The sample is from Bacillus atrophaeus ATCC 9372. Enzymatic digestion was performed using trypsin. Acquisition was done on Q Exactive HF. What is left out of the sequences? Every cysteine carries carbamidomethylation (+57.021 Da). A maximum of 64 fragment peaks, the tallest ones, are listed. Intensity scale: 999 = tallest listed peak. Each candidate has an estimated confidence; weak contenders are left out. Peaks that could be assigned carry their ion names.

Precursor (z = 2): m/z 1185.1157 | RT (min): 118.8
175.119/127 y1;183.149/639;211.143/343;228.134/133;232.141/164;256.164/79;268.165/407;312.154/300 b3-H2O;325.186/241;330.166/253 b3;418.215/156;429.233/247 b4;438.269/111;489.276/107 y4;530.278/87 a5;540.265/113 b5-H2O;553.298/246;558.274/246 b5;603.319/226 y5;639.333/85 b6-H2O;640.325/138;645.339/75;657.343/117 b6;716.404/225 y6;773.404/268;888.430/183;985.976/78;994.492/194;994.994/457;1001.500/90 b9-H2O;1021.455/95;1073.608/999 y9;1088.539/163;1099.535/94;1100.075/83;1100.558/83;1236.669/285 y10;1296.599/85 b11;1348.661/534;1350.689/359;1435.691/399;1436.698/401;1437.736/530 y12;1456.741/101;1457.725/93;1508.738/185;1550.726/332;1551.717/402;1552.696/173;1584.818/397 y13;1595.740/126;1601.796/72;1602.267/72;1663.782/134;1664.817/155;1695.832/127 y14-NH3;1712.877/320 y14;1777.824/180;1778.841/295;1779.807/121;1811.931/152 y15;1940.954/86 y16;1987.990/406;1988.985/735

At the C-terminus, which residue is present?
It is arginine (R).

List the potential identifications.
DTLVEVQFSNYPFLLNNTVR (prob. 99%)

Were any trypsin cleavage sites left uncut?
Zero.